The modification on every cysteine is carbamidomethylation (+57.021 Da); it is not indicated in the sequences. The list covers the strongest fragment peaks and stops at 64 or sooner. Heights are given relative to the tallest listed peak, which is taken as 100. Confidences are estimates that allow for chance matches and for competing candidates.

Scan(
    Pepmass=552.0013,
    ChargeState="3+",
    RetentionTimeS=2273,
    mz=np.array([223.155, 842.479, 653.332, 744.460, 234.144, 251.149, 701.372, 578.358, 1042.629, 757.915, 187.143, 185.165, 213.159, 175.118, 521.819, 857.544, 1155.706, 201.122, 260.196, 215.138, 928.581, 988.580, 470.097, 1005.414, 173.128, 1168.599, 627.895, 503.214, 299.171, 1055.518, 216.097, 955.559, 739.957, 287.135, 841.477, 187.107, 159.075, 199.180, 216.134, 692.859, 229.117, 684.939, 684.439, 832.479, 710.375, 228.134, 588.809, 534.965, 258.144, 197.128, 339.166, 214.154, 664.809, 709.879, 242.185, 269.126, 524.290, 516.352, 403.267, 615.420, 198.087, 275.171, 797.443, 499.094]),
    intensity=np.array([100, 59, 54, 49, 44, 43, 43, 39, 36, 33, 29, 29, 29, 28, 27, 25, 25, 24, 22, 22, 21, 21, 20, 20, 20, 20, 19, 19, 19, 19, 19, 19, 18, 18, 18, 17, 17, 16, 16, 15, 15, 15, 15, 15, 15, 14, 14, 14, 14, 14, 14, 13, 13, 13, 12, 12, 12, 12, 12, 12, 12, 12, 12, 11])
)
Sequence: ASQLVLNAIEVLKQK 0.99
PTMs: none
Elemental formula: C74H132N20O22
Precursor error: -0.3 ppm
Cleavages seen: 12 of 14
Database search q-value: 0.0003
Residues whose order the peaks leave open: A1-S2, Q14-K15
Assigned peaks: 159.075 -> b2, 258.144 -> y2-NH3, 269.126 -> b3-H2O, 275.171 -> y2, 287.135 -> b3, 299.171 -> LNA internal, 403.267 -> y3, 516.352 -> y4, 521.819 -> y9++, 578.358 -> y10++, 615.420 -> y5, 627.895 -> y11++, 684.439 -> y12++, 684.939 -> y12++ M+1, 739.957 -> y13-NH3++, 744.460 -> y6, 797.443 -> b8, 857.544 -> y7, 928.581 -> y8, 1042.629 -> y9, 1155.706 -> y10

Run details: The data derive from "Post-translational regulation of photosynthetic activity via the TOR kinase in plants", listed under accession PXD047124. The material is from Nicotiana benthamiana. Agroinfiltrated leaves; biotin-labelled proteins enriched on streptavidin beads, or GFP-fusions immunoprecipitated with anti-GFP nanobody beads; on-bead or S-trap trypsin digestion; C18 nanoLC, Q Exactive Plus positive mode, top-10 DDA. Conditions of this sample: material: leaf. Proteins were proteolysed with trypsin. For these spectra the fragmentation method was HCD.